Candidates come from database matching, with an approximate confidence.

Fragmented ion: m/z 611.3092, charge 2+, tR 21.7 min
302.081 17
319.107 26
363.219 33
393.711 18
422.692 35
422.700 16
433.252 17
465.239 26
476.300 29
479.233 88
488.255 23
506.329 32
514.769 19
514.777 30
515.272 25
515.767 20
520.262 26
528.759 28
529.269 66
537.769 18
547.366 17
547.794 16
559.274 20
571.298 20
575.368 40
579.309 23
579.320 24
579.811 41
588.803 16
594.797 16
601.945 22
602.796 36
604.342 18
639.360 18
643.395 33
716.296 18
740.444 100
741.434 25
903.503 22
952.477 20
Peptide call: NGM(ox)YPHKLVF
Estimated probability: 0.99
PTMs: oxidation on M3 | Calculated monoisotopic mass: 1220.6012 Da | Intensity explained: 49% | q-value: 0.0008 | Protein match: Large ribosomal subunit protein eL6 (Rpl6, P47911) | Residues: 287-296 | Protein's organism: Mus musculus | Neutral mass: 1220.604 Da
Peak identities: 302.081 [b3-NH3], 319.107 [b3], 422.692 [b7 2+], 476.300 [int. PHKL], 479.233 [b8 2+], 506.329 [y4], 520.262 [b9-NH3 2+], 528.759 [b9 2+], 575.368 [int. PHKLV], 579.309 [prec-CH4SO 2+], 602.796 [prec-NH3 2+], 643.395 [y5], 716.296 [b6], 740.444 [y6], 903.503 [y7]

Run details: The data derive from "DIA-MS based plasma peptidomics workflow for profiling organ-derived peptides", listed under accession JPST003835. The sample is from Mus musculus. The sample: material: liver; extract: endogenous peptide extract. Which protease was used? None; the peptides were measured undigested. These spectra were measured on timsTOF HT.